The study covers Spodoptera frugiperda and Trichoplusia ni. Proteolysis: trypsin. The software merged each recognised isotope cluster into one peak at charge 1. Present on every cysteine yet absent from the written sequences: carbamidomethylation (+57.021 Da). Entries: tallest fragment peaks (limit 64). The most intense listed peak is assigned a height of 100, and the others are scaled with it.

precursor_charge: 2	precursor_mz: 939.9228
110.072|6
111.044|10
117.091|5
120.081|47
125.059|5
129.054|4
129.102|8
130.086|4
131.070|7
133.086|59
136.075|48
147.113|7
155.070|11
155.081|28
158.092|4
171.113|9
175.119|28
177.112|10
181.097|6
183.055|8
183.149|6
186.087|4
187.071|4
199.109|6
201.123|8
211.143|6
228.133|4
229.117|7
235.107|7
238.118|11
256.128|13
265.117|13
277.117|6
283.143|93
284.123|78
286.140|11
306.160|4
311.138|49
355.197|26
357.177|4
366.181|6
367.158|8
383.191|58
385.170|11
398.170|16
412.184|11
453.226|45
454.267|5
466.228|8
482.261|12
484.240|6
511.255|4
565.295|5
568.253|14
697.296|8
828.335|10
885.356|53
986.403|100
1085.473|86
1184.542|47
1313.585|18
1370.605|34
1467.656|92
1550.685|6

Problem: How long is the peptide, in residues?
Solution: Peptide length = 16 residues.

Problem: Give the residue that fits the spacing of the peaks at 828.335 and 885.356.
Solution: Delta = 57.021; match: glycine (G) (residue mass 57.021).

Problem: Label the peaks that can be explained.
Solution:
120.081 imm. F
136.075 imm. Y
155.081 int(PG)
158.092 y1-17
175.119 y1
187.071 int(GE)
201.123 int(VT)
229.117 int(EV)
238.118 int(TPG-18)
256.128 int(TPG)
265.117 int(YT)
283.143 a2
284.123 int(PGE)
286.140 int(GEV)
306.160 y2
311.138 b2
383.191 int(PGEV)
385.170 int(TPGE)
412.184 b3
453.226 y3
482.261 int(PGEVV)
568.253 y4
697.296 y5
828.335 y6
885.356 y7
986.403 y8
1085.473 y9
1184.542 y10
1313.585 y11
1370.605 y12
1467.656 y13
1550.685 y14-18

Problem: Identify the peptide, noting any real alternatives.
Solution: FYTPGEVVTGMEDFMR - 0.99

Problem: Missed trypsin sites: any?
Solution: No.

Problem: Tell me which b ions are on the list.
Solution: b2 and b3.